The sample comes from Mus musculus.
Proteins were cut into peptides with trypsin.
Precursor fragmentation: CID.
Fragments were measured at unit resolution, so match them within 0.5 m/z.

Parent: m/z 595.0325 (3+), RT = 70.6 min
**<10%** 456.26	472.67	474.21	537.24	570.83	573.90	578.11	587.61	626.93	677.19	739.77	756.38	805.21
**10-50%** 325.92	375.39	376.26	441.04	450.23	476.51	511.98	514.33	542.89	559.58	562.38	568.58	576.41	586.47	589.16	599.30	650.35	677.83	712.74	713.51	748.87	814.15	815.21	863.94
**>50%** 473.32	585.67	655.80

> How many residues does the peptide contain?
It contains 12 residues.

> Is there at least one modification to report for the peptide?
Yes, it has a TMT 6/10/11-plex tag on the N-terminus and a TMT 6/10/11-plex tag on K12.

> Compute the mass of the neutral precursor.
1782.076 Da; that is (m/z − 1.00728) times 3.

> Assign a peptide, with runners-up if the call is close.
- (+229.16)-RAEALEQGILPK(+229.16) | firm

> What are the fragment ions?
  450.23 b6++
  456.26 y2-NH3
  473.32 y2
  474.21 y2 isotope
  514.33 b7++
  542.89 b8++
  589.16 parent-H2O+++
  599.30 y9++ or b9++
  655.80 b10++
  756.38 y5

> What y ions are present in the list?
y2 and y5.

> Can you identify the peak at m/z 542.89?
m/z 542.89 is labelled b8++, which refers to the first 8 residues (RAEALEQG), charge 2+.